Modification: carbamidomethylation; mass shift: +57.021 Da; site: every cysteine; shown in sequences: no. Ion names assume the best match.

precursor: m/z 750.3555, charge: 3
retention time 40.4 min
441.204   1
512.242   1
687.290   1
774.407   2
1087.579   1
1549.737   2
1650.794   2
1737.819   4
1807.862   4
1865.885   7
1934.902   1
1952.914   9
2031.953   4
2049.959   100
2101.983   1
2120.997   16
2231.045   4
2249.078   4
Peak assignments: {"y19": 2049.959, "y20": 2120.997, "y18": 1952.914, "y17": 1865.885, "y15": 1737.819, "y19-H2O": 2031.953, "y14": 1650.794, "y6": 774.407, "y13": 1549.737, "b6": 441.204, "y9": 1087.579, "b7": 512.242, "y18-H2O": 1934.902}
Peptide matches:
  GAAPSGASTGEFEALELRDQDK (90%)
Modified residues: none
Chemical formula: C94H149N27O37
Theoretical neutral mass: 2248.0608 Da
Mass error: -7.2 ppm
Share of listed intensity explained: 92%
Neutral mass: 2248.045 Da
Order taken from the database: G1-A2, G10-E13, A14-E16, L17-K22

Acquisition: The digestion used trypsin.